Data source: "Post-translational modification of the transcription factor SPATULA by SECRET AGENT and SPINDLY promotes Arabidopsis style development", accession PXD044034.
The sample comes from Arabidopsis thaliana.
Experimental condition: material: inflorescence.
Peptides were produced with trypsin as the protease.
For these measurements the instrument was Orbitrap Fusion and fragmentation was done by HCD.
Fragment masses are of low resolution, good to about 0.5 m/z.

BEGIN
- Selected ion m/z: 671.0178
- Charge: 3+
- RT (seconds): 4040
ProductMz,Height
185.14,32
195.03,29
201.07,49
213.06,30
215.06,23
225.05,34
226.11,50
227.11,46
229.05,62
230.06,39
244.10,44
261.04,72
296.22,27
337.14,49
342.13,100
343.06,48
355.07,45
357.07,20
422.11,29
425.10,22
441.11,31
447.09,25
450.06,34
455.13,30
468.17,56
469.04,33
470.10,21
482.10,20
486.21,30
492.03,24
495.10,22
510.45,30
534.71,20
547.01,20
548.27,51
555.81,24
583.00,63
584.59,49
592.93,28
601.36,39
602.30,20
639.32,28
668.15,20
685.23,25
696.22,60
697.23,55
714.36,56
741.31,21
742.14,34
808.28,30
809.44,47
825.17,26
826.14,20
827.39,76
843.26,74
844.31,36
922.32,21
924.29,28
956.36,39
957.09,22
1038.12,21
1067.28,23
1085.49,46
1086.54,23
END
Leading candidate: EDKIDILVELTGHTAN(+0.98)NK (75%); EDKIDILVELTGHTANN(+0.98)K (25%)
Positional isomers that this scan does not fully resolve.
Measured neutral mass: 2010.032 Da
Fragment matches (best match): 261.04 = y2+; 422.11 = y8++; 447.09 = y4+; 486.21 = b4+; 547.01 = y15+++; 548.27 = y5+; 584.59 = b16+++ or b10++; 592.93 = y11++; 601.36 = b5+; 602.30 = b5+ isotope; 685.23 = y6+; 714.36 = b6+; 742.14 = y7+; 809.44 = b7-H2O+ or b15-H2O++; 827.39 = b7+; 843.26 = y8+; 844.31 = y8+ isotope; 956.36 = y9+; 1085.49 = y10+; 1086.54 = y10+ isotope